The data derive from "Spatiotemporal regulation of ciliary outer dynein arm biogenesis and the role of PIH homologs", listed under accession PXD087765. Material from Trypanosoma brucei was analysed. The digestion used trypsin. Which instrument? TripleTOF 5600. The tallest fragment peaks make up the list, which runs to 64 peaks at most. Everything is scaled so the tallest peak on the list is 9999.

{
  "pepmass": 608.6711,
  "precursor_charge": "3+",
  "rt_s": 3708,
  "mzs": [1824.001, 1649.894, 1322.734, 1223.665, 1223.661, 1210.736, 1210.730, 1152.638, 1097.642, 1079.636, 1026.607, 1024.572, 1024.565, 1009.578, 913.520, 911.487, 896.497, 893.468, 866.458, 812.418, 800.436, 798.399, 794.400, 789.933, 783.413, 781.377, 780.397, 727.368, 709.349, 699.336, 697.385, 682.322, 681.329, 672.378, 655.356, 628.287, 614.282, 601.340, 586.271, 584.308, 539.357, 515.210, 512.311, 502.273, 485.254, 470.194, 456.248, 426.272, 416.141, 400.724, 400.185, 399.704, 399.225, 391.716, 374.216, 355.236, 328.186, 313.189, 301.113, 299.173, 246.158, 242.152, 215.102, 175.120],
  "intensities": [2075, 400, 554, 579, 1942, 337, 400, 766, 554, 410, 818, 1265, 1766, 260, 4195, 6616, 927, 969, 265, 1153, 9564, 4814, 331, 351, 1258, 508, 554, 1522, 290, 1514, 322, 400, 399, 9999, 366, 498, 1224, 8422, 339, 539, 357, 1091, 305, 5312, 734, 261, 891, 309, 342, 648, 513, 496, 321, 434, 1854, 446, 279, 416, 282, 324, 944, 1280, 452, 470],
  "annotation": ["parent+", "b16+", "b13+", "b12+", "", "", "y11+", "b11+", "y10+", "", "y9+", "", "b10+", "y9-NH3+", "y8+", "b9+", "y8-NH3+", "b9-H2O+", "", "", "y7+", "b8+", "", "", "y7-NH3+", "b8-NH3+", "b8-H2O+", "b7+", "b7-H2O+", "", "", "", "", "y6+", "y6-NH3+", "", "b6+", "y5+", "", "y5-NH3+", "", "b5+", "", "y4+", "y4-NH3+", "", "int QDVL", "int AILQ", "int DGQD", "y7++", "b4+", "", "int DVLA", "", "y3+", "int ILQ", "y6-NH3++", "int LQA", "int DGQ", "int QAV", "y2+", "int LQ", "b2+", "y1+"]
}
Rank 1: VDGQDVLAILQAVQQAR
Confidence: confident
Close rivals: -
Calculated mass: 1822.9901 Da
Precursor mass error: +0.7 ppm
Matched intensity: 87%
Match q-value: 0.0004
Source protein: 2-oxoisovalerate dehydrogenase subunit alpha (Tb10.70.7550, Q38CH4)
Taxon: Trypanosoma brucei